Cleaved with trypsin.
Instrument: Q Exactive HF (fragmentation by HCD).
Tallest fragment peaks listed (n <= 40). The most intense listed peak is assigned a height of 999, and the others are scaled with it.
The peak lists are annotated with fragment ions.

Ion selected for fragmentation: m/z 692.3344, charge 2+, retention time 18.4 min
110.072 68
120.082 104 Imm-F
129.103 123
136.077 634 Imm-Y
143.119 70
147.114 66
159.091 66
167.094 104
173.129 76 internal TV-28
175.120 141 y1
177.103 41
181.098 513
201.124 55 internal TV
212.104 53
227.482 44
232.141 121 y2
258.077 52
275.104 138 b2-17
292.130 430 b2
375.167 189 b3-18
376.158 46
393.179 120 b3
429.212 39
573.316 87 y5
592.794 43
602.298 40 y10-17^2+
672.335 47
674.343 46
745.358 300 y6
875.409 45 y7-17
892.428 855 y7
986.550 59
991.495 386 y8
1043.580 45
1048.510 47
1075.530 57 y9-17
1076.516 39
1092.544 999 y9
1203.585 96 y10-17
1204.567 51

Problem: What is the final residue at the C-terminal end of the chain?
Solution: Arginine [R].

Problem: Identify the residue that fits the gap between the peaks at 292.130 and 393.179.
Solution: The residue mass of threonine (T) is 101.048, which matches the gap of 101.049.

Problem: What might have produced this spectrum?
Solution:
1. YQTVFD[+57.0215]NNIGR | 90%

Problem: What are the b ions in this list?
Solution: b2 and b3.

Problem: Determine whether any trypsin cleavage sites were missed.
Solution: It has none.

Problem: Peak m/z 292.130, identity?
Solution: You are looking at b2 at m/z 292.130, which corresponds to the first 2 residues (YQ), charge 1+.

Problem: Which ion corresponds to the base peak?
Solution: At m/z 1092.544: y9, corresponding to the last 9 residues (TVFDNNIGR), charge 1+.